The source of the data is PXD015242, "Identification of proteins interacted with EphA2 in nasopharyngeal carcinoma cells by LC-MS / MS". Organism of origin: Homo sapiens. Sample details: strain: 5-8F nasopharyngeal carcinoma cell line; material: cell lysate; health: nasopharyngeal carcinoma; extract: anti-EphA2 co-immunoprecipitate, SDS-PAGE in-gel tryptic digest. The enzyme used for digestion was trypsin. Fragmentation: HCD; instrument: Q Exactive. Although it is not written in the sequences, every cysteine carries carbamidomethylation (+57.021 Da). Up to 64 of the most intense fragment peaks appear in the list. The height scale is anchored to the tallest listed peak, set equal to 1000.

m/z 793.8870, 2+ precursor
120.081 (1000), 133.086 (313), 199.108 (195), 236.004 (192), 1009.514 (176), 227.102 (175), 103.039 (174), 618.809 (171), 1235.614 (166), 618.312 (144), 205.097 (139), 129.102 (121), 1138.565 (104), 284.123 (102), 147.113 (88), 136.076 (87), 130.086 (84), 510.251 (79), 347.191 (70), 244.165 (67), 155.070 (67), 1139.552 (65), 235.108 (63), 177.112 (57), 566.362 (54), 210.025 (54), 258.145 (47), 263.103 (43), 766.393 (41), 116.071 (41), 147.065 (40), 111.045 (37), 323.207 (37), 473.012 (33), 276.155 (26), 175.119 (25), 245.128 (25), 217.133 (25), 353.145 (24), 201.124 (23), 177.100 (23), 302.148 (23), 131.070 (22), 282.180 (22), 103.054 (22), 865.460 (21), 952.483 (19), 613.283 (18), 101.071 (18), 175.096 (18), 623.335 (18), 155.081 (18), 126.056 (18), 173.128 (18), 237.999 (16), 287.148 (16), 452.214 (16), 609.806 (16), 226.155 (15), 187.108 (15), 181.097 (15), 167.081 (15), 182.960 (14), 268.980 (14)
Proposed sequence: FGFPEGSVE(+14.02)LYAEK
Conf.: probable
Theoretical neutral mass: 1585.7664 Da; Error: -4.4 ppm; Backbone bonds with an ion: 12 of 13; Source protein: Small ribosomal subunit protein uS3 (RPS3, P23396); Location: 77-90; Species: Homo sapiens; Neutral mass: 1585.759 Da; Stretches of unproven order: F1-G2
Fragment matches:
120.081 (1000) "Imm-F", 133.086 (313) "unassigned", 199.108 (195) "int PE-28", 236.004 (192) "unassigned", 1009.514 (176) "y(9)", 227.102 (175) "int PE", 103.039 (174) "unassigned", 618.809 (171) "y(11)^2+ M+1", 1235.614 (166) "y(11)", 618.312 (144) "y(11)^2+", 205.097 (139) "b(2)", 129.102 (121) "y(1)-18", 1138.565 (104) "y(10)", 284.123 (102) "int PEG", 147.113 (88) "y(1)", 136.076 (87) "Imm-Y", 130.086 (84) "y(1)-17", 510.251 (79) "y(4)", 347.191 (70) "y(3)", 244.165 (67) "unassigned", 155.070 (67) "unassigned", 1139.552 (65) "unassigned", 235.108 (63) "int YA", 177.112 (57) "unassigned", 566.362 (54) "unassigned", 210.025 (54) "unassigned", 258.145 (47) "y(2)-18", 263.103 (43) "unassigned", 766.393 (41) "y(6)", 116.071 (41) "unassigned", 147.065 (40) "unassigned", 111.045 (37) "unassigned", 323.207 (37) "unassigned", 473.012 (33) "unassigned", 276.155 (26) "y(2)", 175.119 (25) "unassigned", 245.128 (25) "int FP", 217.133 (25) "int FP-28", 353.145 (24) "unassigned", 201.124 (23) "unassigned", 177.100 (23) "a(2)", 302.148 (23) "int GFP", 131.070 (22) "unassigned", 282.180 (22) "unassigned", 103.054 (22) "unassigned", 865.460 (21) "y(7)", 952.483 (19) "y(8)", 613.283 (18) "int PEGSVE(+14.02)", 101.071 (18) "unassigned", 175.096 (18) "unassigned", 623.335 (18) "y(5)", 155.081 (18) "unassigned", 126.056 (18) "unassigned", 173.128 (18) "unassigned", 237.999 (16) "unassigned", 287.148 (16) "unassigned", 452.214 (16) "unassigned", 609.806 (16) "y(11)-17^2+", 226.155 (15) "unassigned", 187.108 (15) "int SV", 181.097 (15) "unassigned", 167.081 (15) "unassigned", 182.960 (14) "unassigned", 268.980 (14) "unassigned"